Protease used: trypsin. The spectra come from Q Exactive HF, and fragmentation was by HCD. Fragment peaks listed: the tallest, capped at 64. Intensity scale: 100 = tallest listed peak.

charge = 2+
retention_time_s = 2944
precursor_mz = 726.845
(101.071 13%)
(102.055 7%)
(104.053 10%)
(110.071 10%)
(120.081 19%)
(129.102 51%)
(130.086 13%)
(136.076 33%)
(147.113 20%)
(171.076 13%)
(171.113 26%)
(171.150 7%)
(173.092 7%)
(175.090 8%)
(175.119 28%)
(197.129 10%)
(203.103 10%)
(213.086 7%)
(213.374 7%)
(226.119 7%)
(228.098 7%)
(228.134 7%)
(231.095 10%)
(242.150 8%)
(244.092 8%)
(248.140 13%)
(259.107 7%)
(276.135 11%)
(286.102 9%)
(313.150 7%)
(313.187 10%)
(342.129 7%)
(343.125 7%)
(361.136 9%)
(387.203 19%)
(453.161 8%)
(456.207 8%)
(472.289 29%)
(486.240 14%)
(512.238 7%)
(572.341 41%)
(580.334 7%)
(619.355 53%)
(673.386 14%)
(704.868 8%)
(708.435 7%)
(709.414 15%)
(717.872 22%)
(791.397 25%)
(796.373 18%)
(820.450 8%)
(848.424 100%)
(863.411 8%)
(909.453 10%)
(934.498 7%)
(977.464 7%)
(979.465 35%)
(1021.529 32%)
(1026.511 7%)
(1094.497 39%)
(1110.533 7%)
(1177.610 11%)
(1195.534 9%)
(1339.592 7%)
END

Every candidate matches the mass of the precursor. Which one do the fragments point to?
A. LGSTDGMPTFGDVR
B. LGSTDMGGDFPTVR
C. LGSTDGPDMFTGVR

Option B.

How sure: confident, 99%
Peak identities: 104.053 Imm-M; 120.081 Imm-F; 171.113 b2; 175.119 y1; 361.136 internal-GSTD; 387.203 y7-H2O^2+; 456.207 b5-H2O; 472.289 y4; 619.355 y5; 791.397 y7; 848.424 y8; 979.465 y9; 1094.497 y10; 1195.534 y11; 1339.592 y13
Likely interfering peptide: QFGVSNFTPSQIK (2+), giving 147.113 y1; 276.135 b2; 572.341 y5; 673.386 y6; 820.450 y7; 934.498 y8; 1021.529 y9